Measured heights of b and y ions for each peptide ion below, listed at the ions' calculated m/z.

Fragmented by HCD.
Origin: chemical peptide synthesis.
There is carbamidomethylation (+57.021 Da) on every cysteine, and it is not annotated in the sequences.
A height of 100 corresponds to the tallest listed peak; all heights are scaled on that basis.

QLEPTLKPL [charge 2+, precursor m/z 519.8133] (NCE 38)
<132.102, 1> y1
<229.155, 100> y2
<242.150, 15> b2
<334.721, 20> y6^2+
<357.250, 20> y3
<371.193, 11> b3
<454.266, 1> b8^2+
<470.334, 3> y4
<571.381, 7> y5
<668.434, 12> y6
<797.477, 1> y7

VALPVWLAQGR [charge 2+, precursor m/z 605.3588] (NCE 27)
<171.113, 28> b2
<232.140, 2> y2
<284.197, 13> b3
<360.199, 4> y3
<365.703, 1> y6^2+
<381.250, 2> b4
<431.236, 12> y4
<463.764, 98> y8^2+
<480.318, 2> b5
<520.306, 36> y9^2+
<544.320, 12> y5
<666.397, 3> b6
<730.399, 38> y6
<779.481, 1> b7
<829.468, 11> y7
<926.521, 100> y8
<1039.605, 6> y9
<1110.642, 2> y10

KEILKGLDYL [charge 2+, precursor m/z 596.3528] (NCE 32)
<132.102, 32> y1
<258.145, 38> b2
<295.165, 63> y2
<335.218, 1> b6^2+
<371.229, 45> b3
<391.760, 6> b7^2+
<410.192, 5> y3
<449.274, 40> b8^2+
<484.313, 44> b4
<530.805, 31> b9^2+
<580.298, 4> y5
<612.408, 24> b5
<669.429, 13> b6
<708.393, 59> y6
<782.513, 26> b7
<821.477, 47> y7
<897.540, 52> b8
<934.561, 100> y8
<1060.604, 18> b9
<1063.603, 84> y9

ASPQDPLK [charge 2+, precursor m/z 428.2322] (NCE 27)
<147.113, 6> y1
<159.076, 18> b2
<260.197, 1> y2
<300.671, 1> y5^2+
<349.198, 100> y6^2+
<357.250, 29> y3
<392.714, 6> y7^2+
<472.277, 6> y4
<600.335, 6> y5
<697.388, 47> y6
<709.352, 1> b7
<784.420, 1> y7

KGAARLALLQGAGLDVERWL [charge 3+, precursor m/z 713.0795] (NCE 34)
<132.102, 52> y1
<186.124, 6> b2
<318.181, 7> y2
<334.714, 19> b7^2+
<391.256, 52> b8^2+
<447.798, 44> b9^2+
<474.282, 29> y3
<484.299, 15> b5
<511.827, 46> b10^2+
<540.338, 42> b11^2+
<575.856, 29> b12^2+
<603.325, 39> y4
<604.367, 27> b13^2+
<668.420, 13> b7
<702.393, 84> y5
<718.423, 12> b15^2+
<781.504, 50> b8
<817.420, 100> y6
<827.470, 10> y15^2+
<894.588, 55> b9
<930.504, 23> y7
<987.526, 88> y8
<1005.068, 43> y19^2+
<1022.647, 16> b10
<1058.563, 24> y9
<1079.668, 9> b11
<1115.584, 77> y10
<1243.643, 16> y11

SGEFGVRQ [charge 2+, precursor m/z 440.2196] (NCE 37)
<145.061, 49> b2
<147.076, 9> y1
<274.103, 21> b3
<303.178, 22> y2
<303.672, 1> y5^2+
<402.246, 11> y3
<459.267, 100> y4
<606.336, 80> y5
<735.378, 13> y6
<792.400, 9> y7